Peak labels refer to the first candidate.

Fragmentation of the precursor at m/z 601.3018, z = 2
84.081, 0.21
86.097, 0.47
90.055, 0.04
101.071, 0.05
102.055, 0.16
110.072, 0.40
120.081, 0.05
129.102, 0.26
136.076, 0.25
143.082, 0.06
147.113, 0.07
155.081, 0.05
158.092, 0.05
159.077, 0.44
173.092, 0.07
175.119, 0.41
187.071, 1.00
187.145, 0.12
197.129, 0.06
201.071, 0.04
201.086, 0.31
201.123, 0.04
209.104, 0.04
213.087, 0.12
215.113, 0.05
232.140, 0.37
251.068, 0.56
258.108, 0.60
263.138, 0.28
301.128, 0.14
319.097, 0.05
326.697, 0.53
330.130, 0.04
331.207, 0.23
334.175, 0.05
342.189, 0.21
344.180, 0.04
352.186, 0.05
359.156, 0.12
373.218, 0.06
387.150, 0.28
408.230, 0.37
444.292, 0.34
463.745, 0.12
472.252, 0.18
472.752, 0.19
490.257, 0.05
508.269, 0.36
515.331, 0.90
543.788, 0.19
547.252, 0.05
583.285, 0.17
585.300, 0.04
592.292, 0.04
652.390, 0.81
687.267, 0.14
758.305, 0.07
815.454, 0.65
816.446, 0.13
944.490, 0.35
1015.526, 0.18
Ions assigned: imm(L/I) (86.10) | imm(E) (102.06) | imm(H) (110.07) | imm(Y) (136.08) | internal AA (143.08) | y1-NH3 (158.09) | a2 (159.08) | internal AE-CO (173.09) | y1 (175.12) | b2 (187.07) | internal AE (201.09) | internal HA (209.10) | y2-NH3 (215.11) | y2 (232.14) | b3 (258.11) | internal YH (301.13) | y6 2+ (326.70) | y3 (331.21) | a4 (359.16) | b4 (387.15) | y7 2+ (408.23) | y4 (444.29) | y8-H2O 2+ (463.75) | y8 2+ (472.75) | y9 2+ (508.27) | y5 (515.33) | y10 2+ (543.79) | parent-H2O 2+ (592.29) | y6 (652.39) | b6 (687.27) | b7 (758.31) | y7 (815.45) | y8 (944.49) | y9 (1015.53)
Suggested sequence: DAAEYHALVGR - secure, 99%
Mods: none; Elemental formula: C52H80N16O17; Calculated monoisotopic mass: 1200.5887 Da; Precursor error: +0.3 ppm; Share of listed intensity explained: 78%; Bonds covered: 10 of 10; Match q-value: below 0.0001; Protein: Metallophosphoesterase (MXAN_0267, Q1DFM5); Position in protein: 217-227

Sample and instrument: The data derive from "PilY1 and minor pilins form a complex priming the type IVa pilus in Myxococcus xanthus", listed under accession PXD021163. organism=Myxococcus xanthus DK 1622. Sample conditions: strain: DK1622 derivative. Protease: trypsin. Analysis was carried out on Q Exactive.